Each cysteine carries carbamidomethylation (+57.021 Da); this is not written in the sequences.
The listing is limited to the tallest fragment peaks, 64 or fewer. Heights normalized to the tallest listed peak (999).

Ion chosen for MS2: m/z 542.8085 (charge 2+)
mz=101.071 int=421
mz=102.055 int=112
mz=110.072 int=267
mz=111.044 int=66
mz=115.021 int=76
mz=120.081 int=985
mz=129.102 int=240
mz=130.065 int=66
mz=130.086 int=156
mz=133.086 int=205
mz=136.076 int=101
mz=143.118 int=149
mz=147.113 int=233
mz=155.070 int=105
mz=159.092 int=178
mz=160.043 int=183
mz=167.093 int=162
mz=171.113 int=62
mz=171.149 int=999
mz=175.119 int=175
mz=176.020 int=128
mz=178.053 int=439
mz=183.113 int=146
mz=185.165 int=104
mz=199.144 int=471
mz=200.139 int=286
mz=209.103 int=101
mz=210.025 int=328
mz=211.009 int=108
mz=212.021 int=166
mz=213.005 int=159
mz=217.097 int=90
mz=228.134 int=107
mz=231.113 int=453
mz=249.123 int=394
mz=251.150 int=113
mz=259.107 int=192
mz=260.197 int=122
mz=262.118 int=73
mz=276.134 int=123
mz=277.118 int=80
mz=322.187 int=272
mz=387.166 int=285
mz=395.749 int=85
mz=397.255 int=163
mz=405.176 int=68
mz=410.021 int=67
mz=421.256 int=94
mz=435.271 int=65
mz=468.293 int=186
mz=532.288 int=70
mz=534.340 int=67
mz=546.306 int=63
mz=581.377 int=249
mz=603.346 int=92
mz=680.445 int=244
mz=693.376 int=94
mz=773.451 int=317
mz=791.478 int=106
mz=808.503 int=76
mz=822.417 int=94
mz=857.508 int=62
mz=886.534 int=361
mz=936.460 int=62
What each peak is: 147.113 = y1 +K, 260.197 = y2 +I, 397.255 = y3 +H, 468.293 = y4 +A, 581.377 = y5 +L, 680.445 = y6 +V, 808.503 = y7 +Q, 277.118 = b2 +EF, 405.176 = b3 +Q, 129.102 = y1-H2O, 130.086 = y1-NH3, 791.478 = y7-NH3, 259.107 = b2-H2O, 387.166 = b3-H2O, 102.055 = a1, 249.123 = a2, 322.187 = int(LAH), 421.256 = int(VLAH), 435.271 = int(LAHI), 101.071 = imm(Q), 110.072 = imm(H), 120.081 = imm(F)
Likeliest peptide: EFQVLAHIK - 0.99
Calculated monoisotopic mass: 1083.6077 Da
Mass error: -4.8 ppm
Matched intensity: 41%
Bonds covered: 7 of 8
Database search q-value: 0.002
Precursor neutral mass: 1083.602 Da
Order not shown by the fragments: E1-F2

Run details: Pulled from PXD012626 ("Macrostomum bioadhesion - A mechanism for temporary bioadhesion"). The sample comes from Macrostomum lignano. Experimental condition: strain: DV1; material: adhesive footprints. Cleavage enzyme: trypsin. The mass spectrometer used was Q Exactive, with HCD as the fragmentation method.